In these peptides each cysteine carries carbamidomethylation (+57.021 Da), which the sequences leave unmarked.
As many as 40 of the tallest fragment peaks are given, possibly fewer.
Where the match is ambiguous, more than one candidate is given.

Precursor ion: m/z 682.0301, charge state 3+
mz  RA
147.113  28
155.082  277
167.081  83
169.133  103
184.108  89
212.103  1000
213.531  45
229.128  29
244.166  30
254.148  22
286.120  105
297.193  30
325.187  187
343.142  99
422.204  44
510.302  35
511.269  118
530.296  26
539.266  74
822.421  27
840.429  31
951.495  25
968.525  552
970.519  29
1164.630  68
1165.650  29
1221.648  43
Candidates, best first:
1. GGVPNIPGMGPVPGAGRPGASAK (confidence 60%)
2. another sequence or form (confidence 40%)
Observed mass: 2043.068 Da
Ions assigned: y1 +K at 147.11, y6 at 530.30, y11 at 968.53, y13 +PV at 1164.63, y14 +G at 1221.65, y11-NH3 at 951.50, GVP internal at 254.15, PGM internal at 286.12, PNI internal at 325.19, PGMG internal at 343.14, PGMGPV internal at 539.27

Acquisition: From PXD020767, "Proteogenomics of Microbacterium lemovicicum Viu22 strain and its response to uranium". The specimen is from Microbacterium sp. LEw-1055. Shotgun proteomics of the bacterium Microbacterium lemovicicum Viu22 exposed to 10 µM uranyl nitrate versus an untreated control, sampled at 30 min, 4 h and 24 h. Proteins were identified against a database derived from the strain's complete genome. Experimental condition: strain: Viu22. Digestion: trypsin. The instrument in this experiment was Q Exactive HF.